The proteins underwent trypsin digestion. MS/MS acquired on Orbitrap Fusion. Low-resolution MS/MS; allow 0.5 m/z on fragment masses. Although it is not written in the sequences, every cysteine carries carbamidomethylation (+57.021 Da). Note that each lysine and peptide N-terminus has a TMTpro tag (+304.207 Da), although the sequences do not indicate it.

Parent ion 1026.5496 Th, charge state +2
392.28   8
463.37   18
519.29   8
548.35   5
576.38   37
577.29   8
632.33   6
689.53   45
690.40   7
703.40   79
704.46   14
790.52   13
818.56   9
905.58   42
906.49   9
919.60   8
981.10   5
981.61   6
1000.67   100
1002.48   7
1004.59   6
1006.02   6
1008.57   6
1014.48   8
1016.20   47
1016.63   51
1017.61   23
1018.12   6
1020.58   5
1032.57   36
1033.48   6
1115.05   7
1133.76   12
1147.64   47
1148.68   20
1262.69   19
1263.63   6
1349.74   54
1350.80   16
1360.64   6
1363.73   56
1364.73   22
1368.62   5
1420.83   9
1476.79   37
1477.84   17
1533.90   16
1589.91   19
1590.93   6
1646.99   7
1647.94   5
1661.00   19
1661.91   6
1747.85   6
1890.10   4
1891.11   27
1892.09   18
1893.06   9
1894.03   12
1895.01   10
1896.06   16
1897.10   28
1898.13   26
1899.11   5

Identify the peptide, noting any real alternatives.
SALITDDLTDAIICAR (0.99)

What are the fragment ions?
b1 (392.28); b2 (463.37); y4 (519.29); a3 (548.35); b3 (576.38); b3 13C (577.29); y5 (632.33); b4 (689.53); b4 13C (690.40); y6 (703.40); y6 13C (704.46); b5 (790.52); y7 (818.56); b6 (905.58); b6 13C (906.49); y8 (919.60); b7-18 (1002.48); y9-18 (1014.48); b7 (1020.58); y9 (1032.57); y9 13C (1033.48); b8 (1133.76); y10 (1147.64); y10 13C (1148.68); y11 (1262.69); y11 13C (1263.63); b10 (1349.74); b10 13C (1350.80); y12 (1363.73); y12 13C (1364.73); b11 (1420.83); y13 (1476.79); y13 13C (1477.84); b12 (1533.90); y14 (1589.91); y14 13C (1590.93); b13 (1646.99); b13 13C (1647.94); y15 (1661.00); y15 13C (1661.91)

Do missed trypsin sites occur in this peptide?
Missed sites: 0.

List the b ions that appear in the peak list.
b1, b2, b3, b4, b5, b6, b7, b8, b10, b11, b12 and b13.

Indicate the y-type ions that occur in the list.
y4, y5, y6, y7, y8, y9, y10, y11, y12, y13, y14 and y15.